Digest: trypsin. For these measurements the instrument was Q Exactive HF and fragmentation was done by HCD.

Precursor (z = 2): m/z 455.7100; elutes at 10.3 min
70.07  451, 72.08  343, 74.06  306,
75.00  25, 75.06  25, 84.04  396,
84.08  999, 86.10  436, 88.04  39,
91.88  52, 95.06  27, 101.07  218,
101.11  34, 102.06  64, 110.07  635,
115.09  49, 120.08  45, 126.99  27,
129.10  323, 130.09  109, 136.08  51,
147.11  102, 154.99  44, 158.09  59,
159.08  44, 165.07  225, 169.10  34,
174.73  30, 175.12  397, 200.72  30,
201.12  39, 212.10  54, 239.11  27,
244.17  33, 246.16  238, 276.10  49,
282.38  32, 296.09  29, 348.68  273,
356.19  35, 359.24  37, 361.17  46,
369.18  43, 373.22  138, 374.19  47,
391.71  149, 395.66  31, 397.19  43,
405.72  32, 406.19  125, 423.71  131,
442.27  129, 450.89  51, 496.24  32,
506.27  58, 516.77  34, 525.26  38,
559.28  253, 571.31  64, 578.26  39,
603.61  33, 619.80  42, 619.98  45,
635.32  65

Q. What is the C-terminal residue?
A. That is arginine (R).

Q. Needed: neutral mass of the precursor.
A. The m/z less the proton mass (1.00728), all multiplied by 2, is 909.405 Da.

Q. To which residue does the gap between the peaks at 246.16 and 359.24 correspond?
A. With a residue mass of 113.08, leucine or isoleucine (L/I) matches the gap of 113.08.

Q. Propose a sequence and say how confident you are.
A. M(ox)QEM(ox)IAR [99%]

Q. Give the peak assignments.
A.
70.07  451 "n/a", 72.08  343 "n/a", 74.06  306 "n/a",
75.00  25 "n/a", 75.06  25 "n/a", 84.04  396 "Imm-E-H2O",
84.08  999 "n/a", 86.10  436 "Imm-L/I", 88.04  39 "n/a",
91.88  52 "n/a", 95.06  27 "n/a", 101.07  218 "Imm-Q",
101.11  34 "n/a", 102.06  64 "Imm-E", 110.07  635 "n/a",
115.09  49 "n/a", 120.08  45 "n/a", 126.99  27 "n/a",
129.10  323 "n/a", 130.09  109 "n/a", 136.08  51 "n/a",
147.11  102 "n/a", 154.99  44 "n/a", 158.09  59 "y1-NH3",
159.08  44 "n/a", 165.07  225 "n/a", 169.10  34 "n/a",
174.73  30 "n/a", 175.12  397 "y1", 200.72  30 "n/a",
201.12  39 "n/a", 212.10  54 "b2-CH4SO", 239.11  27 "n/a",
244.17  33 "n/a", 246.16  238 "y2", 276.10  49 "b2",
282.38  32 "n/a", 296.09  29 "n/a", 348.68  273 "n/a",
356.19  35 "n/a", 359.24  37 "y3", 361.17  46 "n/a",
369.18  43 "n/a", 373.22  138 "n/a", 374.19  47 "n/a",
391.71  149 "n/a", 395.66  31 "n/a", 397.19  43 "n/a",
405.72  32 "n/a", 406.19  125 "n/a", 423.71  131 "precursor-CH4SO(2+)",
442.27  129 "y4-CH4SO", 450.89  51 "n/a", 496.24  32 "n/a",
506.27  58 "y4", 516.77  34 "n/a", 525.26  38 "n/a",
559.28  253 "n/a", 571.31  64 "y5-CH4SO", 578.26  39 "n/a",
603.61  33 "n/a", 619.80  42 "n/a", 619.98  45 "n/a",
635.32  65 "y5"

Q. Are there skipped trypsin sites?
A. No missed sites.

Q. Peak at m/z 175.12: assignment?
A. The signal at m/z 175.12 is annotated y1: the last residue (R), charge 1+.

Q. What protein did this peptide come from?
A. Septin-2 (SEPTIN2, Q15019), residues 332 to 338.